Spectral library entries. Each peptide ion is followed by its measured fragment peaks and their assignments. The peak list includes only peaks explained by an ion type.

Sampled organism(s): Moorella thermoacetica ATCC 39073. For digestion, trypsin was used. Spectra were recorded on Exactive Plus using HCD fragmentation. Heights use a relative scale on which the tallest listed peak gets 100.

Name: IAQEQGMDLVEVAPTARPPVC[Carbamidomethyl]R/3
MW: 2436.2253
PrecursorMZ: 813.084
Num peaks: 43
175.119 18 y(1)
185.129 17 b(2)
186.088 3 int(QG)
197.128 5 int(PV)
200.103 16 int(AQ)
230.113 5 int(QE-CO)
240.098 8 int(QE-H2O)
258.108 19 int(QE)
296.160 5 b(3)-NH3
304.095 3 int(GMD)
313.187 24 b(3)
329.146 8 int(AQE)
368.156 5 int(QEQ-H2O)
386.167 6 int(QEQ)
414.234 2 a(4)
442.232 9 b(4)
527.285 12 y(9)++
552.279 5 b(5)-H2O
562.804 16 y(10)++
570.288 3 b(5)
609.297 2 b(6)-H2O
612.338 18 y(11)++
628.325 13 y(5)
676.859 32 y(12)++
726.394 35 y(13)++
782.935 44 y(14)++
840.448 42 y(15)++
905.970 19 y(16)++
934.479 100 y(17)++
989.509 11 y(18)-H2O++
989.998 38 y(18)-NH3++
998.509 36 y(18)++
1036.538 10 y(9)-NH3
1053.563 4 y(9)
1054.025 13 y(19)-H2O++
1063.032 47 y(19)++
1107.574 6 y(10)-NH3
1118.551 12 y(20)-NH3++
1124.592 2 y(10)
1127.059 8 y(20)++
1162.581 6 y(21)++
1163.081 10 y(21)++ M+1
1335.683 4 y(12)-NH3
Estimated confidence: very high, 99%

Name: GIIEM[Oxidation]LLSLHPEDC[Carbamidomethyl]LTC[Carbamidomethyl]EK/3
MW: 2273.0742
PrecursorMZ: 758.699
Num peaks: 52
171.112 22 b(2)
173.128 5 int(LS-CO)
183.113 5 int(LS-H2O)
197.128 4 int(LT-H2O)
201.123 5 int(LS)
215.138 15 int(LT)
233.131 6 int(M[Oxidation]L-CO)
243.133 18 int(IE)
251.150 6 int(LH)
258.143 6 y(2)-H2O
259.073 13 int(EM[Oxidation]-H2O)
261.126 7 int(M[Oxidation]L)
276.154 5 y(2)
277.084 8 int(EM[Oxidation])
284.196 16 b(3)
320.171 7 int(SLH-H2O)
338.180 16 int(SLH)
372.157 14 int(IEM[Oxidation]-H2O)
374.209 5 int(M[Oxidation]LL)
390.168 18 int(IEM[Oxidation])
413.238 4 b(4)
436.183 16 y(3)
451.264 8 int(LSLH)
503.252 7 int(IIEM[Oxidation])
537.232 13 y(4)
560.272 4 b(5)
576.237 16 y(9)++
609.357 4 b(6)-CH4SO
635.759 8 y(10)-H2O++
644.767 21 y(10)++
650.317 4 y(5)
673.356 3 b(6)
701.305 3 y(11)++
744.823 29 y(12)++
801.363 24 y(13)++
810.342 14 y(6)
857.908 24 y(14)++
899.424 14 y(15)-CH4SO++
931.427 20 y(15)++
963.947 16 y(16)-CH4SO++
986.937 8 y(16)-H2O++
995.944 16 y(16)++
1020.494 8 y(17)-CH4SO++
1052.494 6 y(17)++
1054.407 6 y(8)
1133.465 3 y(9)-H2O
1151.466 100 y(9)
1270.512 6 y(10)-H2O
1288.524 18 y(10)
1401.615 5 y(11)
1488.641 10 y(12)
1601.733 3 y(13)
Estimated confidence: very high, 99%

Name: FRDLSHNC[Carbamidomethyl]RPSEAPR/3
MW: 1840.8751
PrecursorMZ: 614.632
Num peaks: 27
158.093 6 y(1)-NH3
175.119 31 y(1)
255.146 14 y(2)-NH3
272.173 15 y(2)
287.150 26 b(2)-NH3
304.177 20 b(2)
343.208 21 y(3)
419.204 69 b(3)
486.738 7 y(8)++
585.269 5 b(9)-NH3++
593.780 7 b(9)++
603.285 12 y(10)-H2O++
603.774 5 y(10)-NH3++
608.632 7 prec-H2O+++
608.957 26 prec-NH3+++
612.284 5 y(10)++
655.806 9 y(11)++
656.335 28 y(6)
703.341 3 y(12)-H2O++
703.834 13 y(12)-NH3++
712.346 100 y(12)++
750.343 12 b(12)++
756.375 3 b(6)
760.857 4 y(13)-H2O++
761.349 10 y(13)-NH3++
769.859 33 y(13)++
785.859 6 b(13)++
Estimated confidence: very high, 99%

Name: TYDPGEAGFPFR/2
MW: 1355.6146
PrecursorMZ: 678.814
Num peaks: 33
102.055 3 imm(E)
120.081 8 imm(F)
127.087 2 int(PG-CO)
136.075 20 imm(Y)
155.081 11 int(PG)
175.119 15 y(1)
185.092 6 int(DP-CO)
213.087 6 int(DP)
237.123 100 a(2)
251.102 2 int(YD-CO)
265.118 22 b(2)
270.107 5 int(DPG)
279.097 10 int(YD)
284.123 12 int(PGE)
322.186 3 y(2)
355.161 6 int(PGEA)
362.135 2 b(3)-H2O
380.144 17 b(3)
399.150 5 int(DPGE)
402.211 7 y(3)-NH3
419.239 18 y(3)
480.239 3 y(9)-H2O++
489.244 33 y(9)++
559.250 3 int(PGEAGF)
566.308 5 y(4)
623.328 26 y(5)
694.365 33 y(6)
823.407 11 y(7)
880.428 26 y(8)
959.469 2 y(9)-H2O
960.460 3 y(9)-NH3
977.481 92 y(9)
1092.508 17 y(10)
Estimated confidence: very high, 99%

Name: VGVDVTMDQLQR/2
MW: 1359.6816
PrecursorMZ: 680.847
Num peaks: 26
101.071 4 imm(Q)
104.053 5 imm(M)
129.102 29 a(2)
157.097 29 b(2)
158.091 4 y(1)-NH3
175.119 43 y(1)
256.165 11 b(3)
272.123 24 int(GVD)
286.148 6 y(2)-NH3
303.177 13 y(2)
314.173 4 int(VDV)
343.197 11 a(4)
353.180 4 b(4)-H2O
357.175 8 int(DQL)
371.191 49 b(4)
416.262 7 y(3)
527.298 4 y(4)-NH3
544.321 27 y(4)
659.346 25 y(5)
790.386 37 y(6)
873.431 5 y(7)-H2O
874.411 4 y(7)-NH3
891.433 100 y(7)
990.501 29 y(8)
1105.527 51 y(9)
1261.624 11 y(11)
Estimated confidence: very high, 99%